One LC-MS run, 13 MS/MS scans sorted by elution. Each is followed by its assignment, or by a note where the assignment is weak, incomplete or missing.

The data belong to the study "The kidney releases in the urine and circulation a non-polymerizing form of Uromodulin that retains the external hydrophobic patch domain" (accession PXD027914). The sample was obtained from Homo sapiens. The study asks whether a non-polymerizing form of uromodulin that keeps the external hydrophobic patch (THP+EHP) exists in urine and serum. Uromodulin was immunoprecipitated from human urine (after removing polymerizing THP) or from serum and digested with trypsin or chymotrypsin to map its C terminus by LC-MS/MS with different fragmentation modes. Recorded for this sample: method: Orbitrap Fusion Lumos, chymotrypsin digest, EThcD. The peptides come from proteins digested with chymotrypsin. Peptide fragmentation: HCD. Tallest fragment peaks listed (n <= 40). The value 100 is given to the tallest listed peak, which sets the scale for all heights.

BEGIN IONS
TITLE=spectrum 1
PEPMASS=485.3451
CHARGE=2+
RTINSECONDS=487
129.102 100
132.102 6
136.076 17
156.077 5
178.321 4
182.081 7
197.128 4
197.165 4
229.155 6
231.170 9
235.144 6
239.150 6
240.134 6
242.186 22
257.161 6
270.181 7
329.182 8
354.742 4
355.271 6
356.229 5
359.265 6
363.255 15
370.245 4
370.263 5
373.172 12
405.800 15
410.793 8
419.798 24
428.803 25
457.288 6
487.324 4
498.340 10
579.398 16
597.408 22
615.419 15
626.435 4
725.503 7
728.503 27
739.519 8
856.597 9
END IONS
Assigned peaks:
  132.102 y1 +L
  231.170 y2 +V
  359.265 y3 +K
  487.324 y4 +Q
  615.419 y5 +K
  728.503 y6 +L
  856.597 y7 +K
  428.803 y7 2+
  242.186 b2 +IK
  355.271 b3 +L
  739.519 b6 +KQK
  370.263 b6 2+
  419.798 b7 2+ +V
  410.793 b7-H2O 2+
  356.229 int(QKV)
  370.245 int(LKQ)
  498.340 int(KLKQ)
Rank 1: IKLKQKVL
Chance of being right: 0.99
Also possible: nothing close
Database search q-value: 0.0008
Organism: Homo sapiens

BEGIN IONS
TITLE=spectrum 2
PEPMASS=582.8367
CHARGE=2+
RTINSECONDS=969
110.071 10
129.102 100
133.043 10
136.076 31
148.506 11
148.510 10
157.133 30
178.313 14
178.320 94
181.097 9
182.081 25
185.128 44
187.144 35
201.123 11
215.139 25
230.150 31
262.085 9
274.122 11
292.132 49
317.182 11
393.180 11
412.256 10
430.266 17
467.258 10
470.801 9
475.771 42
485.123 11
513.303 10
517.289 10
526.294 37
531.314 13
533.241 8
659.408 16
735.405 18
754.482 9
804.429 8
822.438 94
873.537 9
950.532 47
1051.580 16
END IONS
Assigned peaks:
  292.132 y2 +C[Carbamidomethyl]L
  393.180 y3 +T
  735.405 y6 +TKL
  822.438 y7 +S
  950.532 y8 +K
  475.771 y8 2+
  1051.580 y9 +T
  526.294 y9 2+
  215.139 b2 +LT
  430.266 b4 +KS
  531.314 b5 +T
  659.408 b6 +K
  873.537 b8 +LT
  517.289 b9 2+ +C[Carbamidomethyl]
  274.122 y2-H2O
  804.429 y7-H2O
  467.258 y8-NH3 2+
  412.256 b4-H2O
  513.303 b5-H2O
  754.482 b7-H2O
  187.144 a2
  230.150 int(TK)
  262.085 int(TC[Carbamidomethyl])
  317.182 int(TKS)
  133.043 immonium C(cam)
Rank 1: LTKSTKLTC[Carbamidomethyl]L
Chance of being right: 0.99
Also possible: nothing close
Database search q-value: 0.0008

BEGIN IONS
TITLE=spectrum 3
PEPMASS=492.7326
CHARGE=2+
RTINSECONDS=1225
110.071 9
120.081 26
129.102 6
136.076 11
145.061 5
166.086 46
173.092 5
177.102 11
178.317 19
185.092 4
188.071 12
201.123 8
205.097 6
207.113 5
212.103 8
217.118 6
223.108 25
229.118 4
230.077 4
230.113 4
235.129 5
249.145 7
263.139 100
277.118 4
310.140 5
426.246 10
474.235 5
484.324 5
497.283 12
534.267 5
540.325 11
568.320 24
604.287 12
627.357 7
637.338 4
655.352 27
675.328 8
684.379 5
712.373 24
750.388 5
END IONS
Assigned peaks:
  166.086 y1 +F
  223.108 y2 +G
  310.140 y3 +S
  604.287 b5
  675.328 b6 +A
  205.097 y2-H2O
  120.081 immonium F
Rank 1: RLSC[Carbamidomethyl]SASGF
Chance of being right: 0.98
Also possible: nothing close
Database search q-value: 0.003
Organism: Homo sapiens

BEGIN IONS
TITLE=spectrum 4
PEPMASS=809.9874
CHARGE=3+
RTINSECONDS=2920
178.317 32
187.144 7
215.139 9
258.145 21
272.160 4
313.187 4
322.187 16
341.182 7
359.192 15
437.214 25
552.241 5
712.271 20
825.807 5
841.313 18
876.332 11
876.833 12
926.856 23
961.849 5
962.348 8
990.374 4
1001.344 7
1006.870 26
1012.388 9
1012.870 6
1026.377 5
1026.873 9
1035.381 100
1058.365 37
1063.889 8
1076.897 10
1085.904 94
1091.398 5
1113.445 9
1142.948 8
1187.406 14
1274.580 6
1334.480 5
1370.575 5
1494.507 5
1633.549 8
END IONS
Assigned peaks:
  322.187 y2 +RF
  437.214 y3 +D
  552.241 y4 +D
  712.271 y5 +C[Carbamidomethyl]
  841.313 y6 +E
  1001.344 y7 +C[Carbamidomethyl]
  1058.365 y8 +G
  1187.406 y9 +E
  1334.480 y10 +F
  1494.507 y11 +C[Carbamidomethyl]
  825.807 y12 2+ +R
  876.332 y13 2+ +T
  926.856 y14 2+ +T
  1006.870 y15 2+ +C[Carbamidomethyl]
  1035.381 y16 2+ +G
  1085.904 y17 2+ +T
  258.145 b3 +SGL
  359.192 b4 +T
  1370.575 b12
  1026.377 y16-H2O 2+
  1026.873 y16-NH3 2+
  1076.897 y17-H2O 2+
  341.182 b4-H2O
  187.144 int(LT-CO)
  215.139 int(LT)
  272.160 int(GLT)
  876.833 y13 2+ iso1
Rank 1: SGLTGC[Carbamidomethyl]TTRC[Carbamidomethyl]FEGC[Carbamidomethyl]EC[Carbamidomethyl]DDRF
Chance of being right: 0.99
Also possible: nothing close
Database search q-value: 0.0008
Organism: Homo sapiens

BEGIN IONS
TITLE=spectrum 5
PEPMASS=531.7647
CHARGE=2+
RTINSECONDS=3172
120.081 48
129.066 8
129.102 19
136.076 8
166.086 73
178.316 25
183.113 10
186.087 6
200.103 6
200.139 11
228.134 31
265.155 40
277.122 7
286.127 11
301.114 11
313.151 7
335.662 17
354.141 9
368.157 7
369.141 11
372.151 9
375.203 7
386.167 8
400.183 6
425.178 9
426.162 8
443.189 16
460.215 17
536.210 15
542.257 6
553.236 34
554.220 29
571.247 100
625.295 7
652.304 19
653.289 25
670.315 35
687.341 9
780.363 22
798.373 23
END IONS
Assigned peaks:
  166.086 y1 +F
  265.155 y2 +V
  200.103 b2 +QA
  386.167 b4 +AD
  443.189 b5 +G
  571.247 b6 +Q
  670.315 b7 +V
  798.373 b8 +Q
  375.203 y3-H2O
  368.157 b4-H2O
  369.141 b4-NH3
  425.178 b5-H2O
  426.162 b5-NH3
  553.236 b6-H2O
  554.220 b6-NH3
  652.304 b7-H2O
  653.289 b7-NH3
  780.363 b8-H2O
  186.087 int(GQ)
  200.139 int(QV-CO)
  228.134 int(QV)
  301.114 int(DGQ)
  372.151 int(ADGQ)
  400.183 int(DGQV)
  120.081 immonium F
Rank 1: QAADGQVQVF
Chance of being right: 0.99
Also possible: nothing close
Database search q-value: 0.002
Organism: Homo sapiens

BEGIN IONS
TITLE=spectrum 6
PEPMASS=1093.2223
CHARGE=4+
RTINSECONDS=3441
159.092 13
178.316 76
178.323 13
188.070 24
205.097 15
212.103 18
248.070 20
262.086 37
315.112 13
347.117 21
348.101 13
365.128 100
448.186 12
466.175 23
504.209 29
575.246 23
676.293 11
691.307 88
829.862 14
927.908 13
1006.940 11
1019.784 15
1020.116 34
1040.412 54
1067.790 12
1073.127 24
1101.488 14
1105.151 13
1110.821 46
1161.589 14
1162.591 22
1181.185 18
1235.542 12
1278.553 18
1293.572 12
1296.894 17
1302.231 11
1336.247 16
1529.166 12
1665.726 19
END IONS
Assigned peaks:
  205.097 y1 +W
  365.128 y2 +C[Carbamidomethyl]
  466.175 y3 +T
  1040.412 y8
  248.070 b2 +SC[Carbamidomethyl]
  448.186 b4 +VT
  691.307 b6 +KD
  829.862 b14 2+
  1006.940 b17 2+ +PQE
  1529.166 b27 2+
  1019.784 b27 3+
  1073.127 b28 3+ +C[Carbamidomethyl]
  1665.726 b29 2+ +L
  1110.821 b29 3+
  1181.185 b31 3+ +PN
  1235.542 b32 3+ +Y
  1278.553 b33 3+ +E
  1302.231 b34 3+ +A
  347.117 y2-H2O
  212.103 int(PN)
  262.086 int(TC[Carbamidomethyl])
  504.209 int(PNYE)
  575.246 int(PNYEA)
  676.293 int(PNYEAT)
  159.092 immonium W
  1020.116 b27 3+ iso1
Rank 1: SC[Carbamidomethyl]VTKDPC[Carbamidomethyl]HGVTC[Carbamidomethyl]RPQETC[Carbamidomethyl]KEQGGQGVC[Carbamidomethyl]LPNYEATC[Carbamidomethyl]W
Chance of being right: 0.90
Also possible: nothing close
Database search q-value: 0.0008
Organism: Homo sapiens

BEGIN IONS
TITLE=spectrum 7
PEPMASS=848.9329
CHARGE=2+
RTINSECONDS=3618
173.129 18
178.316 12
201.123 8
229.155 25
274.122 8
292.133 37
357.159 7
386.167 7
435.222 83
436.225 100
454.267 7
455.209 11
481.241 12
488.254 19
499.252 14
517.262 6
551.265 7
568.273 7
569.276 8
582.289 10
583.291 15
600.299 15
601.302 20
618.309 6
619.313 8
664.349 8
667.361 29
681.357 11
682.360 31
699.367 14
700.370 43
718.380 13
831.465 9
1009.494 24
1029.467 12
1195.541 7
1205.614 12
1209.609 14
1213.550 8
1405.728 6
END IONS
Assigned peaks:
  292.133 y2 +C[Carbamidomethyl]L
  488.254 y4 +PV
  201.123 b2 +TV
  1209.609 b12
  1405.728 b14 +PV
  274.122 y2-H2O
  173.129 a2
Rank 1: TVPKEVGPTNADPVC[Carbamidomethyl]L
Chance of being right: 0.60
Also possible: nothing close

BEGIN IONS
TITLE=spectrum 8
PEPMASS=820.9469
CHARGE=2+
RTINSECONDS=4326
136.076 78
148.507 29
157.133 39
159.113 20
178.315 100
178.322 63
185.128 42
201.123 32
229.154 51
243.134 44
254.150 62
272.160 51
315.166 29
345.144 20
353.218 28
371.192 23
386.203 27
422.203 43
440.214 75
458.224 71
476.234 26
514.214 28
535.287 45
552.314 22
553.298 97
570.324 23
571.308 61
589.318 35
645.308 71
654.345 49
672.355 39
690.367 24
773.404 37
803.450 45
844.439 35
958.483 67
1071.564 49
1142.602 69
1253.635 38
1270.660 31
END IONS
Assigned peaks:
  645.308 y6
  773.404 y7 +K
  844.439 y8 +A
  958.483 y9 +N
  1071.564 y10 +L
  1142.602 y11 +A
  1270.660 y12 +Q
  185.128 b2 +AI
  272.160 b3 +S
  570.324 b6 +VQA
  243.134 y2-H2O
  1253.635 y12-NH3
  254.150 b3-H2O
  353.218 b4-H2O
  552.314 b6-H2O
  553.298 b6-NH3
  157.133 a2
  201.123 int(IS)
  315.166 int(SVQ)
  386.203 int(SVQA)
  514.214 int(PDTAE)
Rank 1: AISVQALNAKPDTAEL
Chance of being right: 0.99
Also possible: nothing close
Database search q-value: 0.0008
Organism: Homo sapiens

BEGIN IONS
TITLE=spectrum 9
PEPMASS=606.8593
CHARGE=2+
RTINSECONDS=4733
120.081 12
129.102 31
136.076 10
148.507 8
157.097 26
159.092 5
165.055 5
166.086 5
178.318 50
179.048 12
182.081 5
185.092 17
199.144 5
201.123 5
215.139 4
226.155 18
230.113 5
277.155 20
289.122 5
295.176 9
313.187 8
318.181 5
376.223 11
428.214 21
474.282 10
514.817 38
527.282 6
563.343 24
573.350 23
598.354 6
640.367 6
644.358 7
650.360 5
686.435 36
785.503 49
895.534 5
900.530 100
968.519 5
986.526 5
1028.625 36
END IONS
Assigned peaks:
  318.181 y2 +WL
  474.282 y3 +R
  573.350 y4 +V
  686.435 y5 +L
  785.503 y6 +V
  900.530 y7 +D
  1028.625 y8 +K
  514.817 y8 2+
  563.343 y9 2+ +P
  185.092 b2 +SP
  313.187 b3 +K
  428.214 b4 +D
  527.282 b5 +V
  640.367 b6 +L
  895.534 b8 +VR
  295.176 b3-H2O
  157.097 a2
  226.155 int(PK)
  159.092 immonium W
Rank 1: SPKDVLVRWL
Chance of being right: 0.99
Also possible: nothing close
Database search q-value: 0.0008

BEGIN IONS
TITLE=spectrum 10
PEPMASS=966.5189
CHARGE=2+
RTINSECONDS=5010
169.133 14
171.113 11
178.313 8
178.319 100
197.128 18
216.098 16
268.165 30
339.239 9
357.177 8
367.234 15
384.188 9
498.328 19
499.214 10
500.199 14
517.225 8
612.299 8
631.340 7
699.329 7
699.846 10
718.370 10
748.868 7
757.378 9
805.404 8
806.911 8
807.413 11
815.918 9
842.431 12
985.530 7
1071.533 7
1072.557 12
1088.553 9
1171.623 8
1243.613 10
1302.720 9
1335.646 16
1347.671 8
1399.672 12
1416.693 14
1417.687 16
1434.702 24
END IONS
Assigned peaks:
  498.328 y5
  1302.720 y14
  216.098 b2 +QS
  517.225 b5 +SVD
  1088.553 b11
  1347.671 b14 +TAS
  1434.702 b15 +S
  815.918 b17 2+ +PV
  384.188 b4-H2O
  499.214 b5-H2O
  500.199 b5-NH3
  612.299 b6-H2O
  699.329 b7-H2O
  1071.533 b11-NH3
  1243.613 b13-NH3
  1416.693 b15-H2O
  1417.687 b15-NH3
  757.378 b16-H2O 2+
  806.911 b17-H2O 2+
  842.431 b18-H2O 2+
  169.133 int(PV-CO)
  171.113 int(VA)
  197.128 int(PV)
  268.165 int(PVA)
  367.234 int(PVAV)
  807.413 b17-H2O 2+ iso1
Rank 1: QSSVDLSGSKVTASSPVAVL
Chance of being right: 0.90
Also possible: nothing close
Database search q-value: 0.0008
Organism: Homo sapiens

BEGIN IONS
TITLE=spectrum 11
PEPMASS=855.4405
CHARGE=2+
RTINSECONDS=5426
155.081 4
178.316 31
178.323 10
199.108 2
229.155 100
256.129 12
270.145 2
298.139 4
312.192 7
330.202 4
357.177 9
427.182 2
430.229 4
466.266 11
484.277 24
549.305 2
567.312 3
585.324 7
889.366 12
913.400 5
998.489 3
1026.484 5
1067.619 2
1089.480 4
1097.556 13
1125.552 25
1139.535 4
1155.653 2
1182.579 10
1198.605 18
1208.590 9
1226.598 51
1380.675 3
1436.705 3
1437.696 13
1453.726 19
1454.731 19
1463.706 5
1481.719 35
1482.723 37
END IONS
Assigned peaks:
  229.155 y2 +PL
  484.277 y5 +PTG
  585.324 y6 +T
  1067.619 y11
  298.139 b3 +[Gln->pyro-Glu]-QSV
  427.182 b4 +E
  913.400 b9
  1026.484 b10 +L
  1125.552 b11 +V
  1226.598 b12 +T
  1481.719 b15 +PTG
  466.266 y5-H2O
  567.312 y6-H2O
  1208.590 b12-H2O
  1463.706 b15-H2O
  270.145 a3
  998.489 a10
  1097.556 a11
  1198.605 a12
  1453.726 a15
  155.081 int(GP)
  199.108 int(TP)
  256.129 int(PTG)
  357.177 int(TPTG)
  1454.731 a15 iso1
  1482.723 b15 iso1
Rank 1: [Gln->pyro-Glu]-QSVEESGGRLVTPTGPL
Chance of being right: 0.70
Also possible: nothing close

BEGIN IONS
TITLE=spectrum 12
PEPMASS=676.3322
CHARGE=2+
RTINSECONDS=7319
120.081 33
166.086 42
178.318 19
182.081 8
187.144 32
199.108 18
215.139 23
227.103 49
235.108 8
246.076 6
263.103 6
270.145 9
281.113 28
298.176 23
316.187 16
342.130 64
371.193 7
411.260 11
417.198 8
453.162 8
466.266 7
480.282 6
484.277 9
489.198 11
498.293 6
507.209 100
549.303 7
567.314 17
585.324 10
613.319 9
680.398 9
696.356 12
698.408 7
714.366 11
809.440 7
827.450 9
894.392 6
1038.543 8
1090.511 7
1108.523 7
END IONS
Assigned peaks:
  166.086 y1 +F
  281.113 y2 +D
  507.209 y4 +PE
  215.139 b2 +TL
  316.187 b3 +T
  263.103 y2-H2O
  489.198 y4-H2O
  298.176 b3-H2O
  411.260 b4-H2O
  498.293 b5-H2O
  585.324 b6-H2O
  698.408 b7-H2O
  827.450 b8-H2O
  187.144 a2
  199.108 int(EP-CO)
  227.103 int(EP)
  342.130 int(PED)
  417.198 int(SSLE)
  120.081 immonium F
Rank 1: TLTISSLEPEDF
Chance of being right: 0.90
Also possible: nothing close
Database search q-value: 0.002

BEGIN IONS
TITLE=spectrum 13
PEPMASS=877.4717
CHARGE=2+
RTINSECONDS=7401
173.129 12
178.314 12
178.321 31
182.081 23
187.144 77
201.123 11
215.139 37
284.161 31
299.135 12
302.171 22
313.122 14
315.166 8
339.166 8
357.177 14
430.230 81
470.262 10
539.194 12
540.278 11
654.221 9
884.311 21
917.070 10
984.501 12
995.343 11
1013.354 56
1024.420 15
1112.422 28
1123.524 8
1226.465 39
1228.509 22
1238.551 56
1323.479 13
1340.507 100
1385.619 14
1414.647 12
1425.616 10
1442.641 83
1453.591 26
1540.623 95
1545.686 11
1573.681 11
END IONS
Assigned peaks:
  430.230 y5
  357.177 b3 +EVQ
  470.262 b4 +L
  315.166 y4-H2O
  540.278 y6-H2O
  339.166 b3-H2O
  201.123 a2
Rank 1: EVQLVETGGGLIQPGGSL
Chance of being right: 0.60
Also possible: nothing close